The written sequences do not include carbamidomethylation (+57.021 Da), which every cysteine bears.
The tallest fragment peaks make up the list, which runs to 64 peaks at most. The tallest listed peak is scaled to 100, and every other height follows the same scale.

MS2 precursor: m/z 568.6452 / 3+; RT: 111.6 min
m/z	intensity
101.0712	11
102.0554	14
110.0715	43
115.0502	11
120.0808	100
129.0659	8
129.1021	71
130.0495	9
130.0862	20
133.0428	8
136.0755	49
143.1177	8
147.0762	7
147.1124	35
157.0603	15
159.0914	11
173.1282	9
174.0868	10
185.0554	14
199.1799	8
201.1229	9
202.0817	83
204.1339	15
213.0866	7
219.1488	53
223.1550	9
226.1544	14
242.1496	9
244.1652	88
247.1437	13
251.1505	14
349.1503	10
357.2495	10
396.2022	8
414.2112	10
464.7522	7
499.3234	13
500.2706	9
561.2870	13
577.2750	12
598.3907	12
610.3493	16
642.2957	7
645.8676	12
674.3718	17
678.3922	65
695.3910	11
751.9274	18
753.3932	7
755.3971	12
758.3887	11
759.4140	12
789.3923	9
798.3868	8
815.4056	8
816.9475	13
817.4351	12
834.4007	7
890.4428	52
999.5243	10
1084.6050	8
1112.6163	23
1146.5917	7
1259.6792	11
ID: SNFPARAAYQVAALPK, high, 99%
Modified residues: none | Chemical formula: C78H122N22O21 | Calculated monoisotopic mass: 1702.9155 Da | Share of listed intensity explained: 52% | Source protein: 2-iminobutanoate/2-iminopropanoate deaminase (RIDA, P52758) | Location: 102-117 | Observed mass: 1702.914 Da
Fragment annotation:
101.0712: Q immonium
120.0808: F immonium
129.1021: y1-H2O+
130.0862: y1-NH3+
136.0755: Y immonium
147.1124: y1+
174.0868: a2+
185.0554: b2-NH3+
202.0817: b2+
226.1544: y2-H2O+
242.1496: internal VAA
244.1652: y2+
349.1503: b3+
357.2495: y3+
499.3234: y5+
598.3907: y6+
678.3922: y13++
751.9274: y14++
798.3868: b8-NH3+

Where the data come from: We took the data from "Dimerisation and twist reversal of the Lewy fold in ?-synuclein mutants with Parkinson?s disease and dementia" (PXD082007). Biological source: Homo sapiens. The sample: material: brain; extract: sarkosyl-insoluble fraction; clinical group: Parkinson's disease; method: label-free LC-MS/MS, Q Exactive Plus. The sample was digested using trypsin. The peptide ions were fragmented by HCD.